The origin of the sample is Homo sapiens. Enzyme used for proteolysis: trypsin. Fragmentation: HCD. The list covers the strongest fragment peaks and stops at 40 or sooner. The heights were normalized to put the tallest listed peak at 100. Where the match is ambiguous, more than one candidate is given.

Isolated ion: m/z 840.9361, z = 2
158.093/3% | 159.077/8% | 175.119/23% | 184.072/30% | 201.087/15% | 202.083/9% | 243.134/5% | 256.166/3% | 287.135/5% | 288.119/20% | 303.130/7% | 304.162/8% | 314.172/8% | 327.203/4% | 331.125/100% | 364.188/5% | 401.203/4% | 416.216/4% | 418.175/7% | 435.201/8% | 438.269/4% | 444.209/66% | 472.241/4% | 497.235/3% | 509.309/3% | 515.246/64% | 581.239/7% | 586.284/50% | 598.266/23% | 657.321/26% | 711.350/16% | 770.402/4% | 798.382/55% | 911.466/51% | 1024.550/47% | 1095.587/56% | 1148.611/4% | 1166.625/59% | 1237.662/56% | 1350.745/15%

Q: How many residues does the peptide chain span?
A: Peptide length = 15 residues.

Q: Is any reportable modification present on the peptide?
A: Yes (carbamylation on the N-terminus).

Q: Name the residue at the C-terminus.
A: Arginine, R.

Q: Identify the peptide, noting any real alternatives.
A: [Carbamyl]-SAELAAALLSIYMER
Certainty: 0.99

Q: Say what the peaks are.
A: 331.125 = b3, 444.209 = b4, 515.246 = b5, 1166.625 = y10, 1095.587 = y9, 1237.662 = y11, 798.382 = y6, 911.466 = y7, 586.284 = b6, 1024.550 = y8, 184.072 = b2-H2O, 657.321 = b7, 598.266 = y4, 175.119 = y1, 711.350 = y5, 201.087 = int(AE), 1350.745 = y12, 202.083 = b2, 304.162 = y2, 435.201 = y3, 314.172 = int(AEL), 418.175 = y3-NH3, 303.130 = a3, 581.239 = y4-NH3, 364.188 = int(SIY), 287.135 = y2-NH3, 243.134 = int(EL), 770.402 = b8, 416.216 = a4, 327.203 = int(LAAA), 1148.611 = y10-H2O, 497.235 = b5-H2O, 158.093 = y1-NH3, 256.166 = int(LAA)